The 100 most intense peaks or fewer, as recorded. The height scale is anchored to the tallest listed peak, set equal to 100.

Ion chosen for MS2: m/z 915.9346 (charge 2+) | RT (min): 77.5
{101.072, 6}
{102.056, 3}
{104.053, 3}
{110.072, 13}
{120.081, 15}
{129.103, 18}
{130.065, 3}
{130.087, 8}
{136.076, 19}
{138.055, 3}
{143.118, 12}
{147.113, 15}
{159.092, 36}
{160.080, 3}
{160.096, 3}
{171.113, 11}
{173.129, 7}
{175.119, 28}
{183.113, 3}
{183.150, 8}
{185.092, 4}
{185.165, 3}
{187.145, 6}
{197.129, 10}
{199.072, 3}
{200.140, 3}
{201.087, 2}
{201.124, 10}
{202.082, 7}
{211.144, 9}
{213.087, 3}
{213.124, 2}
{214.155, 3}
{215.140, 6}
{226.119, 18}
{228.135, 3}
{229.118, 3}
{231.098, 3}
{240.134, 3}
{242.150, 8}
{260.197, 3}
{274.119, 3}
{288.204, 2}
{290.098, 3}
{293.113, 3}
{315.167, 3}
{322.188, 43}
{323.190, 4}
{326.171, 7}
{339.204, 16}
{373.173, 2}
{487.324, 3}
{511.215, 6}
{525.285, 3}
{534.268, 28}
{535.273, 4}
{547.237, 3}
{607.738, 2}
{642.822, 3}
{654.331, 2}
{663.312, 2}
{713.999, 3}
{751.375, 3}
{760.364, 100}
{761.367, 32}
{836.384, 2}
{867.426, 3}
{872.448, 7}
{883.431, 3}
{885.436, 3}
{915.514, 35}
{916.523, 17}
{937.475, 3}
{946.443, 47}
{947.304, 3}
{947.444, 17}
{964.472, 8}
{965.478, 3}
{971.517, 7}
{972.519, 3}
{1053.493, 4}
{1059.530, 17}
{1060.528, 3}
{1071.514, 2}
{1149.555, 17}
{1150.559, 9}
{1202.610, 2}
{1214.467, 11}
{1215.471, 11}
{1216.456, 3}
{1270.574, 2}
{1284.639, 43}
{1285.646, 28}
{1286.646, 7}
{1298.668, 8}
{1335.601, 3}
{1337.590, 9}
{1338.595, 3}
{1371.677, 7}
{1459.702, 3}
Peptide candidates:
- GLSDSSPQLWPEPDFR (prob. 99%)
PTMs: none
Precursor mass error: -2.1 ppm
Intensity explained: 62%
Cleavages seen: 11 of 15
Neutral mass: 1829.855 Da
Stretches of unproven order: G1-L2, S3-D4, P7-Q8, P13-D14
Peaks accounted for: 101.072 Q immonium | 102.056 E immonium | 120.081 F immonium | 143.118 a2 | 159.092 W immonium | 160.096 W immonium iso1 | 171.113 b2 | 173.129 int LS-CO | 175.119 y1 | 183.113 int LS-H2O | 185.092 int SP | 201.124 int LS | 213.087 int PD | 214.155 int QL-CO | 226.119 int PQ | 240.134 b3-H2O | 242.150 int QL | 290.098 int SDS | 322.188 y2 | 323.190 y2 iso1 | 339.204 int PQL | 373.173 b4 | 525.285 int PQLW | 534.268 y4 | 535.273 y4 iso1 | 547.237 b6 | 642.822 y10^2 | 663.312 y5 | 751.375 int PQLWPE | 760.364 y6 | 761.367 y6 iso1 | 867.426 b9-H2O | 885.436 b9 | 946.443 y7 | 947.444 y7 iso1 | 1053.493 b10-H2O | 1059.530 y8 | 1060.528 y8 iso1 | 1071.514 b10 | 1284.639 y10 | 1285.646 y10 iso1 | 1286.646 y10 iso2 | 1371.677 y11

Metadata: Species: Homo sapiens. The sample: material: kidney tissue; method: LC-MS/MS, Q Exactive HF. The data were collected using HCD fragmentation.